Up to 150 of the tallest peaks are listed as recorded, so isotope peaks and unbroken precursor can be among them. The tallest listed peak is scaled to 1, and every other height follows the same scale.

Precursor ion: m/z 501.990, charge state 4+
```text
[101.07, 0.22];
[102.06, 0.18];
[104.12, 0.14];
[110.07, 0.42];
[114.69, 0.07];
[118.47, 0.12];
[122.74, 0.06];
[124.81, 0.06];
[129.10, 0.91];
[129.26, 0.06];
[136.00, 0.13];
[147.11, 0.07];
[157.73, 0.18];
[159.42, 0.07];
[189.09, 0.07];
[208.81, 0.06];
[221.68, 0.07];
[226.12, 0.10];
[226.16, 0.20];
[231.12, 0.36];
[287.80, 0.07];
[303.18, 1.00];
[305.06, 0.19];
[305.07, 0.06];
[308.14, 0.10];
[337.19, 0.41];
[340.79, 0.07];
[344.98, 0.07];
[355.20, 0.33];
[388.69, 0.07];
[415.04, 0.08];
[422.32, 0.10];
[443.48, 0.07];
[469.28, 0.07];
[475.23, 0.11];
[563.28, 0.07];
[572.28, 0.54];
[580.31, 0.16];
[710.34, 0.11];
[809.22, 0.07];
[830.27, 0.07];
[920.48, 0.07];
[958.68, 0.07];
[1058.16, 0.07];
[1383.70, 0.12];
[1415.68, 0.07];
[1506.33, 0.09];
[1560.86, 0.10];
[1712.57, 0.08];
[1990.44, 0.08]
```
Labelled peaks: 303.18 y2; 475.23 y4; 572.28 y5; 226.16 b2; 355.20 b3; 580.31 b5; 337.19 b3-H2O; 563.28 b5-NH3; 226.12 internal-PQ; 101.07 Imm-Q; 102.06 Imm-E; 110.07 Imm-H
Peptide: KPEPQQDEESKHPGDQR (90%)
Modifications: none | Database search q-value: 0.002 | From protein: Ubiquitin carboxyl-terminal hydrolase 36 (Usp36, B1AQJ2) | Species: Mus musculus

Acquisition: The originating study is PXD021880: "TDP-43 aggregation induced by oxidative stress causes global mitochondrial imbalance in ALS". The sample was prepared from Mus musculus. The enzyme used for digestion was trypsin. Instrument used: Q Exactive HF. The peak lists were processed by MaxQuant, which moves fragments of known charge to their 1+ m/z.